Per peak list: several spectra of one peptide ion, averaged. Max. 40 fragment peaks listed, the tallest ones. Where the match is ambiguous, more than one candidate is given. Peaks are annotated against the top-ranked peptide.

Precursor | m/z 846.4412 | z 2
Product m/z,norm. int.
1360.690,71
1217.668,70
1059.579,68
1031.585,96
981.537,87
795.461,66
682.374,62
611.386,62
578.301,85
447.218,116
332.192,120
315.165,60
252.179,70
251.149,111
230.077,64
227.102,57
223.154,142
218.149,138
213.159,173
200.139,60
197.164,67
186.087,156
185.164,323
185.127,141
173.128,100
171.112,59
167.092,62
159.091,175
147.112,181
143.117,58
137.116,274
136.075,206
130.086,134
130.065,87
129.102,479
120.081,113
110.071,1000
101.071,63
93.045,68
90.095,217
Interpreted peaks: 147.112 y1 +K; 218.149 y2 +A; 332.192 y3 +N; 447.218 y4 +N[Deamidated]; 213.159 b2 +IV; 611.386 b5 +LER; 1059.579 b9; 1360.690 b11 +WN[Deamidated]; 129.102 y1-H2O; 130.086 y1-NH3; 200.139 y2-H2O; 315.165 y3-NH3; 185.164 a2; 1031.585 a9; 136.075 Y immonium; 159.091 W immonium
Candidate: IVLERSPTYWN[Deamidated]NAK (confident)
Modifications: deamidation on N11
Molecular formula: C77H118N20O23
Monoisotopic mass: 1690.8679 Da
Share of listed intensity explained: 43%
From protein: Periplasmic oligopeptide-binding protein OppA (oppA, P23843)
Location: 228-241
Stretches of unproven order: I1-V2, L3-R5, S6-Y9

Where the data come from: The sample was sourced from Escherichia coli. Fragmentation used: HCD.